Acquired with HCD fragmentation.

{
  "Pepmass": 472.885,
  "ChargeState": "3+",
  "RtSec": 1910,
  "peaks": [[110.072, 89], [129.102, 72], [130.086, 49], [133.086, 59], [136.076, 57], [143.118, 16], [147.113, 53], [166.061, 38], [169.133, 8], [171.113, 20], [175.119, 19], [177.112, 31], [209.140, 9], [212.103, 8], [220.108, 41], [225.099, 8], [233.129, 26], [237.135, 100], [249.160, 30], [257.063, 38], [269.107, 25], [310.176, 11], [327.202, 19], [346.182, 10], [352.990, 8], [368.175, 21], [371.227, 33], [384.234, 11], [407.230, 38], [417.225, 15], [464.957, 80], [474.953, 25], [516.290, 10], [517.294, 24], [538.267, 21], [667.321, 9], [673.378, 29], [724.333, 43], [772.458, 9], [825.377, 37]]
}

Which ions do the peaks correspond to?
- 110.072: immonium H
- 129.102: y1-H2O
- 130.086: y1-NH3
- 136.076: immonium Y
- 147.113: y1
- 269.107: b2
- 310.176: y2
- 368.175: b3
- 407.230: y3
- 538.267: y4
- 724.333: y6
- 825.377: y7

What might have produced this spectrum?
HMVSHTGEMPYK
Est. probability: 0.99
Not ruled out: none in contention

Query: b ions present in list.
b2 and b3.